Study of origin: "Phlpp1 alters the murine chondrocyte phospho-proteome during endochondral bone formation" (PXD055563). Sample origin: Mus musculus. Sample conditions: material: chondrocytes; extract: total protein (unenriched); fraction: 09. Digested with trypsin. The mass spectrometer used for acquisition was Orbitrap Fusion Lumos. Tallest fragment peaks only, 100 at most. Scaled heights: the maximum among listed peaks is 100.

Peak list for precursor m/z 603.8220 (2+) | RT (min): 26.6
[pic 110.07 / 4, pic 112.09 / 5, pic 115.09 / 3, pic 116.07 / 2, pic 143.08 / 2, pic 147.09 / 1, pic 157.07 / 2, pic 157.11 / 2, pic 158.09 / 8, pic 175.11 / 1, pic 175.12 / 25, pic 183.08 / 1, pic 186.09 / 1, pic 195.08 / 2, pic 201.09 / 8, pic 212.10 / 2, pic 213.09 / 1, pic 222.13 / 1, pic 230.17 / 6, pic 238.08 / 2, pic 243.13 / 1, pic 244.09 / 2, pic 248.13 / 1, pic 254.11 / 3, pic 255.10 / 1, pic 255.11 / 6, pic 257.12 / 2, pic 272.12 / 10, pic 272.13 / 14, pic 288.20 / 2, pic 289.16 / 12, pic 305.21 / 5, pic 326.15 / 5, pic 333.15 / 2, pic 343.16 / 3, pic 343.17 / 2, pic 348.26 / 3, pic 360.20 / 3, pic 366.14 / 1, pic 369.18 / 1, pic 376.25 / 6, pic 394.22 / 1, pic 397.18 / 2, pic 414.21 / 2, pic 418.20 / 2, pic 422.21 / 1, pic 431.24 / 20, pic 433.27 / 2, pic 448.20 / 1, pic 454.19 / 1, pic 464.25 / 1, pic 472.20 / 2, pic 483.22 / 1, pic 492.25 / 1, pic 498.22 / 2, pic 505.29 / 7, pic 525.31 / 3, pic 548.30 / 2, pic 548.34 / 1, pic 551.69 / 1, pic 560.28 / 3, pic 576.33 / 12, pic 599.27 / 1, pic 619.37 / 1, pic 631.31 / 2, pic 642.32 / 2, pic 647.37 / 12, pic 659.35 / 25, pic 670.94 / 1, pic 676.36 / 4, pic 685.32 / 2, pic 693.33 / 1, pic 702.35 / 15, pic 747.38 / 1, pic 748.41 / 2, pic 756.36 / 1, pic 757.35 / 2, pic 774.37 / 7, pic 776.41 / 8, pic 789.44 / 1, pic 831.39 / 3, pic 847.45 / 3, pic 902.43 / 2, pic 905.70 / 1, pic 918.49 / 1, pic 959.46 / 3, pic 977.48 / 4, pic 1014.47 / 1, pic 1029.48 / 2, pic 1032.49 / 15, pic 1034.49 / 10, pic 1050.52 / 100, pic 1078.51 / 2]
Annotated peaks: y1 +R at 175.12 | y2 +N at 289.16 | y3 +A at 360.20 | y4 +A at 431.24 | y5 +E at 560.28 | y6 +A at 631.31 | y7 +A at 702.35 | y8 +E at 831.39 | b1 +[TMTpro]-A at 376.25 | b2 +E at 505.29 | b3 +A at 576.33 | b4 +A at 647.37 | b5 +E at 776.41 | b6 +A at 847.45 | b7 +A at 918.49 | y1-H2O at 157.11 | y1-NH3 at 158.09 | y2-NH3 at 272.13 | y3-NH3 at 343.17 | y4-NH3 at 414.21 | y7-NH3 at 685.32 | a1 at 348.26 | a3 at 548.34 | a4 at 619.37 | a5 at 748.41 | EAA-H2O internal at 254.11 | AAN internal at 257.12 | EAA internal at 272.12 | AAEA internal at 343.16 | R-NH3 immonium at 112.09 | whole tag at 305.21
Shortlist:
1. [TMTpro]-AEAAEAANR (almost certain)
Mods: a TMTpro tag on the N-terminus; Cleavages seen: 8 of 8; Neutral mass: 1205.629 Da; Order not shown by the fragments: none
Likely also present: [TMTpro]-QDGAIENR (2+), giving y3 at 418.20 | b2 at 548.30 | y6 at 659.35 | b4 at 676.36 | y7 at 774.37 | b5 at 789.44